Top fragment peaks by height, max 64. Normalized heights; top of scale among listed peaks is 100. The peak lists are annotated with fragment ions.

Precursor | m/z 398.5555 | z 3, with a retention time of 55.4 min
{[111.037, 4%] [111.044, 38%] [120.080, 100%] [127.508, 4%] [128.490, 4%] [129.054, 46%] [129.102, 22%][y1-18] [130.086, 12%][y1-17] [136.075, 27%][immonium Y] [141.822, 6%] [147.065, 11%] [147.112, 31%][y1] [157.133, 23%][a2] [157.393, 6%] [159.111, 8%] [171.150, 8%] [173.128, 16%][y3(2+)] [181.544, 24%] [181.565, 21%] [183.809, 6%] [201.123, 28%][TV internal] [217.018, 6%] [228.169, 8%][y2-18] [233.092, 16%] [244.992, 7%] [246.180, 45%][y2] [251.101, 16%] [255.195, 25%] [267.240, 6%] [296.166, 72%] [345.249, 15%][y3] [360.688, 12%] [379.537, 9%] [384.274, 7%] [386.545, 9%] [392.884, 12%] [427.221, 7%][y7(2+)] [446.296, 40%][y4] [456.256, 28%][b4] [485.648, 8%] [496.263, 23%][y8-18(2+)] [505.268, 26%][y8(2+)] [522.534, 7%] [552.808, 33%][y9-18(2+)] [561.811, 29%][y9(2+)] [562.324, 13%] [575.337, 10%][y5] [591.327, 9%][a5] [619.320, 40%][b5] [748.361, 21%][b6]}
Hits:
  ALRDYETVVK [firm, 99%]
PTMs: none; Chemical formula: C53H88N14O17; Calculated mass: 1192.6452 Da; Error: -0.4 ppm; Intensity explained: 49%; Bonds covered: 9 of 9; Protein: Serine/threonine-protein phosphatase 5 (Ppp5c, Q60676); Protein positions: 115-124; Precursor neutral mass: 1192.645 Da; Peptide ends: one end was not made by the enzyme; Stretches of unproven order: none

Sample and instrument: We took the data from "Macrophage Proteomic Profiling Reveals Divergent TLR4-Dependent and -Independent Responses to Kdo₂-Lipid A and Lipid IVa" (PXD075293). The specimen is from Mus musculus. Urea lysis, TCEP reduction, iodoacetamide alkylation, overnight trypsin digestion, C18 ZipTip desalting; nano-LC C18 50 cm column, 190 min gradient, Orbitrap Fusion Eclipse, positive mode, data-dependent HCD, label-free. Conditions of this sample: strain: immortalized bone-marrow-derived macrophages (iBMDM); material: cells; genotype: AOAH knockout; treatment: Pam3CSK4 priming then transfected Kdo2-lipid A (double stimulation); time: 6 h priming then 24 h transfection. Enzyme used for proteolysis: trypsin. Spectra were acquired by HCD fragmentation.